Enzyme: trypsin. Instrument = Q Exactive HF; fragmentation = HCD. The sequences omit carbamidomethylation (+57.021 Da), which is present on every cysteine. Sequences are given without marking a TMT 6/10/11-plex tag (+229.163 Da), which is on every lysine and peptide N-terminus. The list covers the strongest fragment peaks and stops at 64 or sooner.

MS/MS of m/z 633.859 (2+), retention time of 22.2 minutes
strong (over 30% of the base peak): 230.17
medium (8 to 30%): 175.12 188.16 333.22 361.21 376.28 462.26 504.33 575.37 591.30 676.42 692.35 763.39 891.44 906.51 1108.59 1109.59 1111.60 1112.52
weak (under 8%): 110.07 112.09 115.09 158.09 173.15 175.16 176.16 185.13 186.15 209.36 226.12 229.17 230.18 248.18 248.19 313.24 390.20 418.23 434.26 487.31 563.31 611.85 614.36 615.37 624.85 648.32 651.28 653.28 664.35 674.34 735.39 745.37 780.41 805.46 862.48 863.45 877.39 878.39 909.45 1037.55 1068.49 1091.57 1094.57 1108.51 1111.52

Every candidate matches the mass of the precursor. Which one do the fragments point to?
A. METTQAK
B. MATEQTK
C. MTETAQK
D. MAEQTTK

C fits best.

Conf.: 99%
Fragment matches: 230.17 is tag ion | 333.22 is a1 | 361.21 is b1 | 376.28 is y1 | 434.26 is a2 | 462.26 is b2 | 487.31 is y2-NH3 | 504.33 is y2 | 563.31 is a3 | 575.37 is y3 | 591.30 is b3 | 624.85 is precursor-H2O^2 | 664.35 is a4 | 674.34 is b4-H2O | 676.42 is y4 | 692.35 is b4 | 735.39 is a5 | 745.37 is b5-H2O | 763.39 is b5 | 805.46 is y5 | 863.45 is a6 | 891.44 is b6 | 906.51 is y6